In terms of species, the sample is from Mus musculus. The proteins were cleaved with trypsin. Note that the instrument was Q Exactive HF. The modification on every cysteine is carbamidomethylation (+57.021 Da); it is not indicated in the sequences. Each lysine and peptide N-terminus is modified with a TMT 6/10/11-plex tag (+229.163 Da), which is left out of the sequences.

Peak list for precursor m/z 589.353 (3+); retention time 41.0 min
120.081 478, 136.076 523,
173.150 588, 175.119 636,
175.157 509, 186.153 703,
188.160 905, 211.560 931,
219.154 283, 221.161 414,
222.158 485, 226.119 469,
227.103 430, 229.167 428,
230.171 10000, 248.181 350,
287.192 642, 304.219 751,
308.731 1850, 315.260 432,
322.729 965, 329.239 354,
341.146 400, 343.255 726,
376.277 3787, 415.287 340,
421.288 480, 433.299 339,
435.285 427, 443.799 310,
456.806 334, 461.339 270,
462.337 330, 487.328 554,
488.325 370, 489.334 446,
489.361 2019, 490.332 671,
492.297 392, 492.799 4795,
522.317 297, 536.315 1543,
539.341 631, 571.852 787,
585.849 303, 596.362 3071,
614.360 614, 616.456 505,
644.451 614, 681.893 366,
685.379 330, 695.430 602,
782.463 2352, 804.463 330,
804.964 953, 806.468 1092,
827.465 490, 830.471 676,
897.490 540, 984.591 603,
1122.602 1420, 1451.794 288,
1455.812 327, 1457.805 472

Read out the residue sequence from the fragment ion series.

For precursor m/z 589.353 and charge 3+: neutral mass 1765.037 Da.

y series, C-terminal end first, starting from the mass of water plus a proton (19.018):
y1 376.277: +357.259 = K(+229.16)
y2 539.341: +163.064 = Y
y3 596.362: +57.021 = G
y4 695.430: +99.068 = V
y5 782.463: +87.033 = S
y6 897.490: +115.027 = D
y8 1122.602: +225.112 = perhaps P + Q (order unknown)
Taking the last y ion from MH+ leaves 643.44 = perhaps G + K(+229.16), after taking off the terminal +229.16 (order unknown)

b ions, from the N-terminus, starting at a proton (1.007):
b1 287.192: +286.185 = G with the terminal +229.16
b2 644.451: +357.259 = K(+229.16)
b? 984.591: +340.140 = unidentified residues

Combined: GK[gap 225.112]DSVGYK. These steps give only the mass of each gap.

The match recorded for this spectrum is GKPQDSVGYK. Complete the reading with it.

225.112 = PQ (calculated 225.111)
Its calculated mass is 1765.034 Da, and the precursor gives 1765.037.

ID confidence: 0.99
Annotated peaks: 136.076 = imm(Y), 226.119 = internal PQ, 230.171 = cleaved tag, 287.192 = b1, 322.729 = b2^2+, 341.146 = internal PQD, 376.277 = y1, 435.285 = b4^2+, 492.799 = b5^2+, 522.317 = y2-NH3, 536.315 = b6^2+, 539.341 = y2, 585.849 = b7^2+, 596.362 = y3, 614.360 = b8^2+, 616.456 = a2, 644.451 = b2, 695.430 = y4, 782.463 = y5, 897.490 = y6, 984.591 = b5, 1122.602 = y8